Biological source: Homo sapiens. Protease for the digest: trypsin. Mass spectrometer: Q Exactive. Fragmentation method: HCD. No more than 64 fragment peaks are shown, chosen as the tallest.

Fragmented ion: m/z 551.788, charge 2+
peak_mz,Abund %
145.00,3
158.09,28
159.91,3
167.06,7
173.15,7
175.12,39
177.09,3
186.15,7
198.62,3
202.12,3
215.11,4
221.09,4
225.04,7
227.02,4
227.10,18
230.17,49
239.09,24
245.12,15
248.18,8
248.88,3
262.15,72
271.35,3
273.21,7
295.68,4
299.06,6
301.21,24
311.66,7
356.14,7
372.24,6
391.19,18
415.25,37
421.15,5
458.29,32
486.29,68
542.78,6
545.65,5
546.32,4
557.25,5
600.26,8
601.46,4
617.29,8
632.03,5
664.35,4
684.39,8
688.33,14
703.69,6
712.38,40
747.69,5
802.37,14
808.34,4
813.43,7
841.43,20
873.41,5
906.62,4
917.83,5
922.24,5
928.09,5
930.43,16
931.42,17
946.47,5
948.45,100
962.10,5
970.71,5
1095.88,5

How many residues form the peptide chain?
Peptide length = 8 residues.

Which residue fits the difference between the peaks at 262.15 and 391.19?
The gap equals 129.04 and corresponds to glutamate (E), which has a residue mass of 129.04.

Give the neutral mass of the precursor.
The value is 1101.561 Da, the product of (m/z − 1.00728) and 2.

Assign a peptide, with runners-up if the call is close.
(+229.16)-ANAPEESR (prob. 0.99)

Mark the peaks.
158.09  y1-17
175.12  y1
227.10  PE internal
230.17  cleaved tag
245.12  y2-17
262.15  y2
273.21  a1
301.21  b1
356.14  PEE internal
391.19  y3
415.25  b2
458.29  a3
486.29  b3
542.78  p-18^2
600.26  y5-17
617.29  y5
684.39  a5
688.33  y6
712.38  b5
802.37  y7
813.43  a6
841.43  b6

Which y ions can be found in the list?
y1, y2, y3, y5, y6 and y7.

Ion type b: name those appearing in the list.
b1, b2, b3, b5 and b6.

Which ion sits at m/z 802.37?
m/z 802.37 is due to y7, that is, the last 7 residues (NAPEESR), charge 1+.

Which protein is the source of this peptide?
Serpin B3 (SERPINB3, P29508), residues 137 to 144; number of other genes with the same peptide: 1.